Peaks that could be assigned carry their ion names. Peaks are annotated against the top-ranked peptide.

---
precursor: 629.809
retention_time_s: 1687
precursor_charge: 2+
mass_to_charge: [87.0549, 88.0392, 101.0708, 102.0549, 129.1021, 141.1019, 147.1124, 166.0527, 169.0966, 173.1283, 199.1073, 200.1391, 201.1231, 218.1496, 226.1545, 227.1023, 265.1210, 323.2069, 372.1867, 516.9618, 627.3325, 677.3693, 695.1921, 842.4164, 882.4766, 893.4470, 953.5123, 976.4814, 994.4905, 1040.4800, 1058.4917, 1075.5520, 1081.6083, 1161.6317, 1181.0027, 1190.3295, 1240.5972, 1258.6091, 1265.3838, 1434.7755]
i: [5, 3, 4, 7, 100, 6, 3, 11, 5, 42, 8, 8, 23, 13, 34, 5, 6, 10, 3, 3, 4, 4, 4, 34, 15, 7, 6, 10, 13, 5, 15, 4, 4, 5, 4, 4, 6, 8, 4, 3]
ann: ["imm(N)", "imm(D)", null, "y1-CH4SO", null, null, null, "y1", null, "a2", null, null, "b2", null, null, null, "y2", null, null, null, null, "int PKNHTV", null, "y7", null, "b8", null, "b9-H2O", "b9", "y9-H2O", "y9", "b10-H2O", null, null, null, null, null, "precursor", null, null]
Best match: TVTDPKNHTVM[+15.9949] (confidence 0.99)
Molecular formula: C52H87N15O19S; Calculated mass: 1257.6023 Da; Bond coverage: 5 of 10; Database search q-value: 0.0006; Protein: Myotubularin-related protein 12 (MTMR12, Q9C0I1); Protein positions: 194-204; Neutral mass: 1257.603 Da

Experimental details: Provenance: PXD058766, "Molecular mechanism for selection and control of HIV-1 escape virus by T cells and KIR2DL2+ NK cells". Species listed for the study: Homo sapiens and Human immunodeficiency virus 1. Sample details: strain: CD4.221-C*12:02; material: B lymphoblastoid cells; treatment: HIV-1 NL4-3 infection; genotype: virus wild type; time: 3 days post infection; extract: HLA class I peptides (W6/32 immunoprecipitation); fraction: odd fraction pool. A protease was not used on the sample before the peptides were measured. Mass spectrometer used: Q Exactive HF.